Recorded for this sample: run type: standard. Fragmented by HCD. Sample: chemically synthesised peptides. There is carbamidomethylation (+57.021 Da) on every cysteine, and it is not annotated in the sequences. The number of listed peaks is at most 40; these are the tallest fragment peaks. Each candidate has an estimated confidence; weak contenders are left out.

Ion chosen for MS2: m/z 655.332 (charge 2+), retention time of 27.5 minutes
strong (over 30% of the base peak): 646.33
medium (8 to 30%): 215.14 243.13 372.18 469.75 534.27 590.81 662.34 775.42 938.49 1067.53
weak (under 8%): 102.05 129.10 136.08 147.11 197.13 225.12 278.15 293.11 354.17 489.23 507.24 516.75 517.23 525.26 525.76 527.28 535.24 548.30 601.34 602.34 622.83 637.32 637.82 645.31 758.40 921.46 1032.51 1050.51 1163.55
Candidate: ELEYLNNRMK (firm)
Formula: C56H92N16O18S
Calculated mass: 1308.6496 Da
Explained intensity: 92%
Bond coverage: 8 of 9
Neutral mass: 1308.649 Da
Stretches of unproven order: N7-R8
Peak assignments:
- 147.11: y(1)+
- 278.15: y(2)+
- 548.30: y(4)+
- 662.34: y(5)+
- 775.42: y(6)+
- 938.49: y(7)+
- 469.75: y(7)++
- 1067.53: y(8)+
- 534.27: y(8)++
- 590.81: y(9)++
- 243.13: b(2)+
- 372.18: b(3)+
- 535.24: b(4)+
- 1032.51: b(8)+
- 516.75: b(8)++
- 1163.55: b(9)+
- 129.10: y(1)-H2O+
- 645.31: y(5)-NH3+
- 758.40: y(6)-NH3+
- 921.46: y(7)-NH3+
- 1050.51: y(8)-NH3+
- 525.26: y(8)-H2O++
- 225.12: b(2)-H2O+
- 354.17: b(3)-H2O+
- 517.23: b(4)-H2O+
- 102.05: a(1)+
- 215.14: a(2)+
- 507.24: a(4)+
- 646.33: precursor-H2O++
- 293.11: internal EY
- 136.08: imm Y
- 525.76: y(8)-H2O++ M+1